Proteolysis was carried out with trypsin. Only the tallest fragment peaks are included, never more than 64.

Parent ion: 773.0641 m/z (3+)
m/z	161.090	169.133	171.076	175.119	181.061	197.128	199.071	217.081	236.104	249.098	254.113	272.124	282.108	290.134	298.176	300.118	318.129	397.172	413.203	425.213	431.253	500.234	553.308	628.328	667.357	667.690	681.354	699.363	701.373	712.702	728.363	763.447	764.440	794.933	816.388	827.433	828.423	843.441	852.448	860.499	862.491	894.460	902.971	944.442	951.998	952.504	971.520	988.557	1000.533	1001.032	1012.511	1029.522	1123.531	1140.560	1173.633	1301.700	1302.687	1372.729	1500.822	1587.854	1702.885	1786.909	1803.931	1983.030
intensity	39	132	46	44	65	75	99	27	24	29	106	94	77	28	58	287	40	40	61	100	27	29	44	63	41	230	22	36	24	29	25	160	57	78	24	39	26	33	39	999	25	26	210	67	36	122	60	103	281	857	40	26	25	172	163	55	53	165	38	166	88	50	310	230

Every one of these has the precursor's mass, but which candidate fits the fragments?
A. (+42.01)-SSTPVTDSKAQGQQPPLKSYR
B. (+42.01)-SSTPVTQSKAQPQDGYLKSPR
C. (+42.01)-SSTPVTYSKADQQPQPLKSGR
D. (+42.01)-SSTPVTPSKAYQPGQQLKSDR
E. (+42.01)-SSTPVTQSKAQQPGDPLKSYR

Answer: A
Matched b and y fragment ions: 17 for A, 9 for B, 7 for C, 7 for D and 11 for E.

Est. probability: 99%
Explained peaks: [(175.12, "y1"), (425.21, "y3"), (553.31, "y4"), (763.45, "y6"), (860.50, "y7"), (988.56, "y8"), (1173.63, "y10"), (1301.70, "y11"), (1372.73, "y12"), (1500.82, "y13"), (1587.85, "y14"), (1702.89, "y15"), (1803.93, "y16"), (952.00, "y17++"), (1000.53, "y18++"), (667.36, "y18+++"), (217.08, "b2"), (318.13, "b3"), (971.52, "y8-NH3"), (843.44, "y15-NH3++"), (1786.91, "y16-NH3"), (1983.03, "y18-NH3"), (199.07, "b2-H2O"), (300.12, "b3-H2O"), (397.17, "b4-H2O"), (500.23, "b10-NH3++"), (290.13, "a3"), (169.13, "internal-PV-CO"), (197.13, "internal-PV"), (298.18, "internal-TPV"), (413.20, "internal-PVTD"), (628.33, "internal-PVTDSK")]